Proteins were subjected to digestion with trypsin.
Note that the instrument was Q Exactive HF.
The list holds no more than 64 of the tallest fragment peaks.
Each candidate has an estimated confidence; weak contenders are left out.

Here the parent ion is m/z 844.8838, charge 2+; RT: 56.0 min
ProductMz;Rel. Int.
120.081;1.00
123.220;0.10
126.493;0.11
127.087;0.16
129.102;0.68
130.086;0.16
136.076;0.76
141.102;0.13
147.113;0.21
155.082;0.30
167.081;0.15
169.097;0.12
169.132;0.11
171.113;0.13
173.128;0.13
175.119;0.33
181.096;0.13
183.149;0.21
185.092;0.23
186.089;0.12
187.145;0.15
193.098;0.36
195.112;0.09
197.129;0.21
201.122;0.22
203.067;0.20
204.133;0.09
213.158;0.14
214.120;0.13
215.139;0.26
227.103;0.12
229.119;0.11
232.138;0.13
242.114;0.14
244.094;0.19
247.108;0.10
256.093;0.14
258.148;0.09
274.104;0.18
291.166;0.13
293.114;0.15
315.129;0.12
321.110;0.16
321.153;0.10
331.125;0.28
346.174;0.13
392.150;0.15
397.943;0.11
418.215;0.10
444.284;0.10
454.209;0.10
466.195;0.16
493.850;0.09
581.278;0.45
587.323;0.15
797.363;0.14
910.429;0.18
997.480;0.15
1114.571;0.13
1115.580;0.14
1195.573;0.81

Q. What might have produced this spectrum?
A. SDAGYPTSITDYWGR
Conf.: near certain
Alternative assignments: none close

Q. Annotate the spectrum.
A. {"immonium Y": 136.076, "y1": 175.119, "b2": 203.067, "y2": 232.138, "int. DAG": 244.094, "b3-H2O": 256.093, "b3": 274.104, "b4": 331.125, "y3": 418.215, "y4": 581.278, "y6": 797.363, "y7": 910.429, "y8": 997.480, "y10": 1195.573}

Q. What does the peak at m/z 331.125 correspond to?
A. m/z 331.125, ion b4, the first 4 residues (SDAG), charge 1+.

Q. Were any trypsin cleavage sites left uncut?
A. None were missed.

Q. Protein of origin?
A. Lysophospholipase 1 (plb1, P0C957, Aspergillus fumigatus), residues 224 to 238; it is shared, with other genes numbering 5.